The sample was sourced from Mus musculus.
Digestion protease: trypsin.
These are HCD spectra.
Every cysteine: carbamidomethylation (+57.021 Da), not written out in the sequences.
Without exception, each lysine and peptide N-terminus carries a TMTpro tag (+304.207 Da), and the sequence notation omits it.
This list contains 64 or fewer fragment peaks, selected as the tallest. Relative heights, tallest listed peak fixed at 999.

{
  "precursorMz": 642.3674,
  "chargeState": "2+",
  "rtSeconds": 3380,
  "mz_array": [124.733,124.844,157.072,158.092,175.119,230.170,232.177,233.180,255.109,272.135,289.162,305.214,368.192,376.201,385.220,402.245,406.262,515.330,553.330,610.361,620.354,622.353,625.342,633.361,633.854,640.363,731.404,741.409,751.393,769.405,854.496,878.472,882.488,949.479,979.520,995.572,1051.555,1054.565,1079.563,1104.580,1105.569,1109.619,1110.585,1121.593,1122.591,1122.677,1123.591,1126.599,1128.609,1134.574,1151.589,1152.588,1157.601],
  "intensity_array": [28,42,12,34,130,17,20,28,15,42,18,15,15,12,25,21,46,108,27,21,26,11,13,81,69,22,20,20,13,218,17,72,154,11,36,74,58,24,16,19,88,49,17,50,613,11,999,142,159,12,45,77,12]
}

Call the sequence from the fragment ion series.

Precursor m/z 642.3674, charge 2+, neutral mass 1282.720 Da.

y ions, from the C-terminus, starting at water plus a proton (19.018):
y1 175.119: +156.101 = R
y2 289.162: +114.043 = N
y3 402.245: +113.083 = L/I
y4 515.330: +113.085 = L/I
y6 731.404: +216.074 = possibly D + T, or E + S (order not shown)
y7 878.472: +147.068 = F
How far from the last y ion to MH+? 405.26 = T with the terminal +304.21

Here is the b series, read from the N-terminus and starting from a proton (1.007):
b1 406.262: +405.255 = T with the terminal +304.21
b2 553.330: +147.068 = F
b3 640.363: +87.033 = S
b4 769.405: +129.042 = E
b5 882.488: +113.083 = L/I
b6 995.572: +113.084 = L/I
b7 1109.619: +114.047 = N
Gap between the last b ion and the whole peptide (MH+, less water): 156.10 = R

The peptide matched here is TFSEILNR; its mass is calculated as 1282.721 Da. The ladders do not distinguish L from I.

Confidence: very strong, 99%
Fragment ions:
- y1-NH3, 158.092
- y1, 175.119
- y2-NH3, 272.135
- y2, 289.162
- whole tag, 305.214
- y3-NH3, 385.220
- y3, 402.245
- b1, 406.262
- y4, 515.330
- b2, 553.330
- b3-H2O, 622.353
- p-H2O^2, 633.361
- p-NH3^2, 633.854
- b3, 640.363
- y6, 731.404
- a4, 741.409
- b4-H2O, 751.393
- b4, 769.405
- a5, 854.496
- y7, 878.472
- b5, 882.488
- b6, 995.572
- b7, 1109.619